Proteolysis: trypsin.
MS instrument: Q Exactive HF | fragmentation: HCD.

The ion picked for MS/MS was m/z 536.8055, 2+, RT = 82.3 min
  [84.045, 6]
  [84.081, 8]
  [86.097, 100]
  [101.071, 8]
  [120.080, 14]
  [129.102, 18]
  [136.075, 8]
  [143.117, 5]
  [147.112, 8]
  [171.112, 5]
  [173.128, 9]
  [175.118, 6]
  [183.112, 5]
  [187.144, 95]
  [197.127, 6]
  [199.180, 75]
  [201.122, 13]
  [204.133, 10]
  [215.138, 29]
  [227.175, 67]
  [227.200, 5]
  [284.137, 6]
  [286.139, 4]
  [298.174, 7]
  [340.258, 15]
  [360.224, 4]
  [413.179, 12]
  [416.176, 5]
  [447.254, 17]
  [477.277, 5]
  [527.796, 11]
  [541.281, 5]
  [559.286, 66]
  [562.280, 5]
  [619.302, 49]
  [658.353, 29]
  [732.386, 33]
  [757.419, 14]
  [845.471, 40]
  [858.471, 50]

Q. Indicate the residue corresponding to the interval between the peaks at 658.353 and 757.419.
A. Peak-to-peak difference 99.066; matches valine (V), residue mass 99.068.

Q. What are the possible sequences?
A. TLTVVPWEK (99%)

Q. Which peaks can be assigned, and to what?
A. 86.097 is imm. L/I, 187.144 is a2+, 559.286 is y4+, 858.471 is y7+, 215.138 is b2+, 658.353 is y5+, 129.102 is y1-H2O+, 757.419 is y6+, 201.122 is internal TV, 413.179 is internal PWE, 527.796 is parent-H2O++, 173.128 is internal TV-CO, 147.112 is y1+, 84.081 is imm. K-NH3, 298.174 is b3-H2O+, 284.137 is internal PW, 197.127 is b2-H2O+, 84.045 is imm. E-H2O, 477.277 is y8-H2O++, 183.112 is internal TV-H2O